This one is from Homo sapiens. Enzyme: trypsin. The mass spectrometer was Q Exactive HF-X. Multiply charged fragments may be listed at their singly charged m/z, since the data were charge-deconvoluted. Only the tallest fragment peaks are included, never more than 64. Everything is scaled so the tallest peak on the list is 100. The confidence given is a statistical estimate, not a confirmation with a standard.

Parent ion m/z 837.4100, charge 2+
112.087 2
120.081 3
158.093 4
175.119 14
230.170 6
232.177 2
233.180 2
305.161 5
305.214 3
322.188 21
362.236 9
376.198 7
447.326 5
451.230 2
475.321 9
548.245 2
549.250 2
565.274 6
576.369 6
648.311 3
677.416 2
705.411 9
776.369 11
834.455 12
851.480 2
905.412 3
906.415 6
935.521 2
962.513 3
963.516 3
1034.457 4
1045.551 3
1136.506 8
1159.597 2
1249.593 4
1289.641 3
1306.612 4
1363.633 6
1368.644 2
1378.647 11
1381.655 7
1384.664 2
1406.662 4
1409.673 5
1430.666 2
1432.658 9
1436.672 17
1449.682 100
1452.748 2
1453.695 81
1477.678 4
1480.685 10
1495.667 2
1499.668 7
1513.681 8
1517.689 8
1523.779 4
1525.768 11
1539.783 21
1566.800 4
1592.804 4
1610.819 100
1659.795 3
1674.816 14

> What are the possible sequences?
[TMTpro]-GITQ[Deamidated]EQM[Oxidation]NEFR
P(correct): 99%
Not ruled out: none found

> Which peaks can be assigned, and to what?
112.087 = R-NH3 immonium, 120.081 = F immonium, 158.093 = y1-NH3, 175.119 = y1, 305.161 = y2-NH3, 305.214 = tag ion, 322.188 = y2, 362.236 = b1, 447.326 = a2, 451.230 = y3, 475.321 = b2, 548.245 = y4-NH3, 565.274 = y4, 576.369 = b3, 648.311 = y5-CH4SO, 677.416 = a4, 705.411 = b4, 776.369 = y6-CH4SO, 834.455 = b5, 905.412 = y7-CH4SO, 962.513 = b6, 963.516 = b6 13C, 1034.457 = y8-CH4SO, 1045.551 = b7-CH4SO, 1159.597 = b8-CH4SO

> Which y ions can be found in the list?
y1, y2, y3 and y4.